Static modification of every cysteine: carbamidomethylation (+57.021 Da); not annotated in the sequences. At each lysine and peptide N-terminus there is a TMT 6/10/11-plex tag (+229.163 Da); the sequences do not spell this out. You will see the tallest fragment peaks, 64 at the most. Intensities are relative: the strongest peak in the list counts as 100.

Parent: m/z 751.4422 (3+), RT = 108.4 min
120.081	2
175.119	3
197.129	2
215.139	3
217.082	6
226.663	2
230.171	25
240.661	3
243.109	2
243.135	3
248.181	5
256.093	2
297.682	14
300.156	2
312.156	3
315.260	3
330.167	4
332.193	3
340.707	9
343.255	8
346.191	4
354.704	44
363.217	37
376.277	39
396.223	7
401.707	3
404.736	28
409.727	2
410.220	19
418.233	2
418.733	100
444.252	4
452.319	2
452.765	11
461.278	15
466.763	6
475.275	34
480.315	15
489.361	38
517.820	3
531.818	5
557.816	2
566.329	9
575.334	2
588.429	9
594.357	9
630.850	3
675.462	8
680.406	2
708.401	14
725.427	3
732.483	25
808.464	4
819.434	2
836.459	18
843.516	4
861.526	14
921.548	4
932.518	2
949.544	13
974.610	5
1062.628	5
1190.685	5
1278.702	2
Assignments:
376.277	y1+ +K
489.361	y2+ +I
588.429	y3+ +V
675.462	y4+ +S
732.483	y5+ +G
861.526	y6+ +E
974.610	y7+ +L
1190.685	y9+ +SE
343.255	b1+ +L
480.315	b2+ +H
240.661	b2++
594.357	b3+ +N
297.682	b3++
708.401	b4+ +N
354.704	b4++
836.459	b5+ +Q
418.733	b5++
949.544	b6+ +L
475.275	b6++
1062.628	b7+ +I
531.818	b7++
575.334	b8++ +S
1278.702	b9+ +E
843.516	y6-H2O+
346.191	b4-NH3++
819.434	b5-NH3+
409.727	b5-H2O++
410.220	b5-NH3++
932.518	b6-NH3+
466.763	b6-NH3++
566.329	b8-H2O++
630.850	b9-H2O++
315.260	a1+
452.319	a2+
680.406	a4+
808.464	a5+
921.548	a6+
215.139	internal-EL-CO
217.082	internal-SE
243.109	internal-NQ
243.135	internal-EL
300.156	internal-LEG
312.156	internal-ISE-H2O
330.167	internal-ISE
230.171	whole tag
Leading candidate: LHNNQLISELEGSVIK, probability 99%
Mods: only the fixed ones | Elemental formula: C94[13C]8H172N24[15N]2O30 | Precursor error: +4.7 ppm | Bonds covered: 15 of 15 | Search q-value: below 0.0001 | Protein: Cytospin-B (Specc1, Q5SXY1) | Location: 680-695 | Taxon: Mus musculus | Residues whose order the peaks leave open: none

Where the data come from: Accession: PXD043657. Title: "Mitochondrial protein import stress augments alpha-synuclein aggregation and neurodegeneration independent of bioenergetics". The analysed material came from Mus musculus. Sample conditions: material: spinal cord, Triton X-100 insoluble fraction; extract: 0.5% Triton X-100 insoluble fraction. Proteins were subjected to digestion with trypsin. The peptides were measured on Orbitrap Fusion Lumos.